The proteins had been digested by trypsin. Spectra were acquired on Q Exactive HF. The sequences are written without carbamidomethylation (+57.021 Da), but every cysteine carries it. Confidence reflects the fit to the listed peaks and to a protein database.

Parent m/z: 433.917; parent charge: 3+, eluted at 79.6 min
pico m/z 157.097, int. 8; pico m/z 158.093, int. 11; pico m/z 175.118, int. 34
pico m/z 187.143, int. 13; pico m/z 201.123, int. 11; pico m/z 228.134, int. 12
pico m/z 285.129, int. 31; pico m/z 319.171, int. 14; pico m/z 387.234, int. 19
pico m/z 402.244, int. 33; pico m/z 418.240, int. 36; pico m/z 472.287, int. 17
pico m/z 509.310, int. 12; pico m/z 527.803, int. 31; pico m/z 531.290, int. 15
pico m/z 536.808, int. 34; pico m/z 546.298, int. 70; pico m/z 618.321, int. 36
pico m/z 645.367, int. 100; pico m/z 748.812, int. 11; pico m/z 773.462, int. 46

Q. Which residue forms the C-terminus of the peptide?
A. R, that is, arginine.

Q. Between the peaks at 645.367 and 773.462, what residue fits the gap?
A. Gap: 128.095 | Match: lysine (K) | Residue mass: 128.095

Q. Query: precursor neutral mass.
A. M = (m/z − 1.00728) × 3 = 1298.729 Da.

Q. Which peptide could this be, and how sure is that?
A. AGVEGIKVQVSGR
Confidence: 99%

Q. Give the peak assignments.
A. [(175.118, "y1"), (319.171, "y3"), (418.240, "y4"), (546.298, "y5"), (645.367, "y6"), (773.462, "y7"), (387.234, "y7²⁺"), (472.287, "y9²⁺"), (536.808, "y10²⁺"), (228.134, "b3"), (158.093, "y1-NH3"), (527.803, "y10-H2O²⁺"), (157.097, "internal GV")]

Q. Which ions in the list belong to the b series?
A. b3.

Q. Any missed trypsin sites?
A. 1, after K7.

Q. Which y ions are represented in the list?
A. y1, y3, y4, y5, y6, y7, y9 and y10.